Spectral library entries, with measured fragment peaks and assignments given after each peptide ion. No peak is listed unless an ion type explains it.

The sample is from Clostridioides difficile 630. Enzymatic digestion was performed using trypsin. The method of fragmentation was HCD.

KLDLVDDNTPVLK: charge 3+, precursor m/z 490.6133
129.102/84 "y1-H2O+"
130.086/22 "y1-NH3+"
147.113/16 "y1+"
169.134/17 "int(PV-CO)"
197.128/66 "int(PV)"
260.196/32 "y2+"
357.214/21 "b3+"
456.321/96 "y4+"
470.294/100 "b4+"
569.361/22 "b5+"
671.405/21 "y6+"
786.443/17 "y7+"
Confidence: secure, 99%

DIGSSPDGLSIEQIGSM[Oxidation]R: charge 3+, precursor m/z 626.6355
175.119/18 "y1+"
201.123/100 "a2+"
229.118/21 "b2+"
243.133/7 "int(IE)"
270.108/5 "int(PDG)"
286.139/7 "b3+"
383.191/9 "int(PDGL)"
402.209/44 "y4-CH4SO+"
409.187/5 "y3+"
466.208/50 "y4+"
515.291/18 "y5-CH4SO+"
579.289/21 "y5+"
643.353/16 "y6-CH4SO+"
707.352/18 "y6+"
772.394/26 "y7-CH4SO+"
836.402/31 "y7+"
1036.512/14 "y9+"
Confidence: secure, 99%

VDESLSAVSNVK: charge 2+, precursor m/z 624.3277
102.055/16 "E immonium"
129.103/15 "y1-H2O+"
130.087/7 "y1-NH3+"
147.113/16 "y1+"
187.107/33 "a2+"
189.087/20 "int(ES-CO)"
201.124/6 "int(SL)"
202.082/6 "int(SN)"
215.103/62 "b2+"
217.082/17 "int(ES)"
245.077/8 "int(DE)"
314.099/16 "int(DES-H2O)"
332.110/24 "int(DES)"
344.146/17 "b3+"
413.166/16 "b4-H2O+"
447.255/35 "y4+"
546.328/24 "y5+"
617.362/34 "y6+"
704.393/100 "y7+"
817.482/30 "y8+"
904.518/36 "y9+"
1033.549/18 "y10+"
1148.579/28 "y11+"
Confidence: secure, 99%

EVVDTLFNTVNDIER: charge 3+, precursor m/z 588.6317
120.081/46 "F immonium"
175.118/11 "y1+"
201.124/37 "a2+"
215.103/8 "int(VD)"
298.138/12 "int(VDT-H2O)"
304.163/7 "y2+"
316.153/9 "int(VDT)"
373.202/7 "y6++"
417.246/29 "y3+"
526.247/8 "b5-H2O+"
532.278/8 "y4+"
646.317/100 "y5+"
745.382/47 "y6+"
846.432/11 "y7+"
942.461/11 "y8-H2O+"
960.479/10 "y8+"
Confidence: secure, 99%